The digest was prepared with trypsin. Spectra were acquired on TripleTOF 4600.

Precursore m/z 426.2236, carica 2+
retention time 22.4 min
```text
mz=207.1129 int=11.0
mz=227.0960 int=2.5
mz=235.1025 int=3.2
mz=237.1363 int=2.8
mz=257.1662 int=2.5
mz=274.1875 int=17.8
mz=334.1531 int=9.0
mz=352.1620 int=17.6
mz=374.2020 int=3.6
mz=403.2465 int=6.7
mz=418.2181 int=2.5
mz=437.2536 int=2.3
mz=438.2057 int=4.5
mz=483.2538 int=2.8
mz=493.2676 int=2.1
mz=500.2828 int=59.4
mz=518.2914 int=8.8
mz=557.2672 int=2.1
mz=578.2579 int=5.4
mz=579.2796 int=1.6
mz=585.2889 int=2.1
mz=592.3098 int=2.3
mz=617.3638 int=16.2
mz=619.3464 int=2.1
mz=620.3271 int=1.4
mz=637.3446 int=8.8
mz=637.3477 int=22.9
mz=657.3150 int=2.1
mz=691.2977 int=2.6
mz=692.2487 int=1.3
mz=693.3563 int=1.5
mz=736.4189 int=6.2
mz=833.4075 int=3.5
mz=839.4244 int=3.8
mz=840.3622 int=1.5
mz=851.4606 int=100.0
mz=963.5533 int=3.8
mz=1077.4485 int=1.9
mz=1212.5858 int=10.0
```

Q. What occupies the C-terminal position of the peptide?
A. Arginine, i.e. R.

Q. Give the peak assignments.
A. 274.1875 y2, 500.2828 y4, 637.3446 y5, 352.1620 b3, 578.2579 b5, 483.2538 y4-NH3, 334.1531 b3-H2O

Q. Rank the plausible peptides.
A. DVHPEVR, probability 98%